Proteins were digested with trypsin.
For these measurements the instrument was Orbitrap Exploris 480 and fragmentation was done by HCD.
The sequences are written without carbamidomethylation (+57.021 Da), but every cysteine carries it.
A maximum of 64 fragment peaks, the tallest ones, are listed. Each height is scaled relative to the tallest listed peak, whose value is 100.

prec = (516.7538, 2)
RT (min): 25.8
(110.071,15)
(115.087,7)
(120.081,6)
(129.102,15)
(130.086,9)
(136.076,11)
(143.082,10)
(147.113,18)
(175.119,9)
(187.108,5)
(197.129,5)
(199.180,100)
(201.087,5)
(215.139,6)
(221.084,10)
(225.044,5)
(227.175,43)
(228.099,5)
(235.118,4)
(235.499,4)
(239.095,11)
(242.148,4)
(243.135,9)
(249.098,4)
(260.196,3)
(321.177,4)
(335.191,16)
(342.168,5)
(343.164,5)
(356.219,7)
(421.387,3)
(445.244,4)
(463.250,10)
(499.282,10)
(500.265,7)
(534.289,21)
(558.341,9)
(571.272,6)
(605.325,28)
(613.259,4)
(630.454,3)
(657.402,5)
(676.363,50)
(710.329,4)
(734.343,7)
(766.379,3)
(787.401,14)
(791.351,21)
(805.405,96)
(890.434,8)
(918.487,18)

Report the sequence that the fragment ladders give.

Given a precursor m/z of 516.7538 and a charge of 2+, the neutral mass equals 1031.493 Da.

y series, read from the C-terminus, starting from water plus a proton (19.018):
y1 147.113: +128.095 = K
y3 321.177: +174.064 = perhaps S + S
y5 571.272: +250.095 = perhaps S + Y (order unknown)
y6 734.343: +163.071 = Y
y7 791.351: +57.008 = G
y8 890.434: +99.083 = V
Step from the last y ion to MH+: 142.07 = perhaps A + A

Start at 1.007 (a proton) and follow the b series from the N-terminus:
b2 143.082: +142.075 = perhaps A + A
b3 242.148: +99.066 = V

Reading, N- to C-terminus: [142.075]VGY[250.095][174.064]K (unresolved stretches are given as masses).

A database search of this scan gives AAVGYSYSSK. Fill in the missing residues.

The gap of 142.075 is AA, calculated 142.074.
The gap of 250.095 is SY, calculated 250.095.
The gap of 174.064 is SS, calculated 174.064.
The whole peptide comes to 1031.492 Da, against 1031.493 measured.

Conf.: 99%
Fragment ions: 115.087 a2, 129.102 y1-H2O, 130.086 y1-NH3, 136.076 imm. Y, 143.082 b2, 147.113 y1, 242.148 b3, 321.177 y3, 571.272 y5, 734.343 y6, 791.351 y7, 890.434 y8
Probable co-eluting peptide: LLEAAAQSTK/2 at m/z 516.29, with 227.175 b2, 335.191 y3, 356.219 b3, 463.250 y4, 534.289 y5, 605.325 y6, 676.363 y7, 805.405 y8, 918.487 y9